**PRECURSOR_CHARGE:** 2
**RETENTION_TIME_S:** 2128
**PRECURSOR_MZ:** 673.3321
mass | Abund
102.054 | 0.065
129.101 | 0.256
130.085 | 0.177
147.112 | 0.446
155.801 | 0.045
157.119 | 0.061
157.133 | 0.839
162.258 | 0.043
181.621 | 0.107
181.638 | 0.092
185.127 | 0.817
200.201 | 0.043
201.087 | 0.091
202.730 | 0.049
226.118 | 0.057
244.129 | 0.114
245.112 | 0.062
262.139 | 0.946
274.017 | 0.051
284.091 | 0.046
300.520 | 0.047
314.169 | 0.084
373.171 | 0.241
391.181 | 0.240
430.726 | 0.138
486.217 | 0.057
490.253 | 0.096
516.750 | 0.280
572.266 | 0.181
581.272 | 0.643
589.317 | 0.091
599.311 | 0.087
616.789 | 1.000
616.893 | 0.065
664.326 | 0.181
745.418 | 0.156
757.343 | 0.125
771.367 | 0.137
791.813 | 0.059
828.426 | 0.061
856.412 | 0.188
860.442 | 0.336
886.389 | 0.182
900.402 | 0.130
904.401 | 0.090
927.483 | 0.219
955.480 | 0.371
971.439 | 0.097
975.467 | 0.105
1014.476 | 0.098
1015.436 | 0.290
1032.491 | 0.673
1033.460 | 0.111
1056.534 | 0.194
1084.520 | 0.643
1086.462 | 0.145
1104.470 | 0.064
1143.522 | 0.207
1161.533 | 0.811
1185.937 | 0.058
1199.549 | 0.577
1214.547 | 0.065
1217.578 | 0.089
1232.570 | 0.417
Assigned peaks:
y1 +K 147.112
y2 +D 262.139
y3 +E 391.181
y4 +V 490.253
y5 +V 589.317
y6 +R 745.418
y7 +D 860.442
y7^2 430.726
y8 +D 975.467
y9 +G 1032.491
y9^2 516.750
y10 +E 1161.533
y10^2 581.272
y11 +A 1232.570
y11^2 616.789
b2 +LA 185.127
b3 +E 314.169
b5 +GD 486.217
b7 +DR 757.343
b8 +V 856.412
b9 +V 955.480
b10 +E 1084.520
b11 +D 1199.549
y1-H2O 129.101
y1-NH3 130.085
y2-H2O 244.129
y2-NH3 245.112
y3-H2O 373.171
y9-H2O 1014.476
y10-H2O 1143.522
y10-H2O^2 572.266
a2 157.133
a9 927.483
a10 1056.534
parent-H2O^2 664.326
AE internal 201.087
imm(E) 102.054
Possible sequences: {"LAEGDDRVVEDK": "99%"}
Mods: none; Theoretical neutral mass: 1344.6521 Da; Backbone bonds with an ion: 11 of 11; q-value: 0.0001; Measured neutral mass: 1344.650 Da

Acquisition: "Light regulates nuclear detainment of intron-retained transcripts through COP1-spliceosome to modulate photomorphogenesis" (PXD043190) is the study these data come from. The specimen is from Arabidopsis thaliana. Conditions of this sample: genotype: DCS3 overexpression (HA tag); treatment: immunoprecipitation bait DCS3 (HA tag). Cleaved with trypsin. Acquired on Orbitrap Fusion with HCD.